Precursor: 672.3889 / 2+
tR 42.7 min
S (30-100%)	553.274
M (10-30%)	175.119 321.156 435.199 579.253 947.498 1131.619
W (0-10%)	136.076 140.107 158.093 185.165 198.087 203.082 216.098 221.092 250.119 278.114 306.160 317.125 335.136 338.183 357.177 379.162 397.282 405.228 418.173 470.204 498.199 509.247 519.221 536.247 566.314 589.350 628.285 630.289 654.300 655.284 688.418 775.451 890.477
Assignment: VIK[Propionyl]GDSVK[Propionyl]VMR (highly likely, 90%)
Formula: C59H106N16O17S; Error: -0.8 ppm; Bond coverage: 9 of 10; From protein: Large ribosomal subunit protein uL24 (rpl24p, A0A060HGH2); Neutral mass: 1342.763 Da; Order not fixed by the main ion series: V1-I2
Annotated peaks: y1 at 175.119, y2 at 306.160, y3 at 405.228, y4 at 589.350, y5 at 688.418, y6 at 775.451, y7 at 890.477, y8 at 947.498, y9 at 1131.619, y9++ at 566.314, b3 at 397.282, y1-NH3 at 158.093, a2 at 185.165, K[Propionyl]GD internal at 357.177

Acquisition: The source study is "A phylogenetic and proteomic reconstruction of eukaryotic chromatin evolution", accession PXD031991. Recorded for this sample: organism: Acanthamoeba castellanii; extract: acid-extracted histones. Digestion was done with trypsin. Acquisition details: instrument Orbitrap Fusion Lumos, fragmentation HCD.